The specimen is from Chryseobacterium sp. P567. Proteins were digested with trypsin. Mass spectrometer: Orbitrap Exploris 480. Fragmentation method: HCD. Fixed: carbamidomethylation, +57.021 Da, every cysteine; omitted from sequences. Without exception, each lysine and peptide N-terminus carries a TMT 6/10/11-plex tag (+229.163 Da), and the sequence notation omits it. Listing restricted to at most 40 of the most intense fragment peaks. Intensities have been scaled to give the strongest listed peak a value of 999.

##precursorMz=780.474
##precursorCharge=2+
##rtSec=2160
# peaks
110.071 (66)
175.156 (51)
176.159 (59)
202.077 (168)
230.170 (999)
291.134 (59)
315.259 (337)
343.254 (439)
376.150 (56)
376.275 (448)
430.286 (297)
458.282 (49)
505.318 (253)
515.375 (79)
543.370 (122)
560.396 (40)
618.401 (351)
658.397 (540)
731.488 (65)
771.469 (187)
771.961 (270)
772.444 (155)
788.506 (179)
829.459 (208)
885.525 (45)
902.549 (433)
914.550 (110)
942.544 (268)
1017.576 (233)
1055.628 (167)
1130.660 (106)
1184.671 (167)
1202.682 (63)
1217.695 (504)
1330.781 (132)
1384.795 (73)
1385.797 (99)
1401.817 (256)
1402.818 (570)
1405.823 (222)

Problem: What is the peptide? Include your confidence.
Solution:
* ISIDNGILEK (prob. 99%)

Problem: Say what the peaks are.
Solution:
230.170 → whole tag
315.259 → a1
343.254 → b1
376.275 → y1
430.286 → b2
505.318 → y2
515.375 → a3
543.370 → b3
618.401 → y3
658.397 → b4
731.488 → y4
771.469 → precursor-H2O++
771.961 → precursor-NH3++
772.444 → b5
788.506 → y5
829.459 → b6
885.525 → y6-NH3
902.549 → y6
914.550 → a7
942.544 → b7
1017.576 → y7
1055.628 → b8
1130.660 → y8
1184.671 → b9
1217.695 → y9

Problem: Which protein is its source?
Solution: mannose-1-phosphate guanylyltransferase (AOB46_14525, A0A0N0ZV64, Chryseobacterium indologenes), residues 237 to 246 (shared; other genes: 4).

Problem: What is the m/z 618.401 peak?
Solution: It is y3 at m/z 618.401: the last 3 residues (LEK), charge 1+.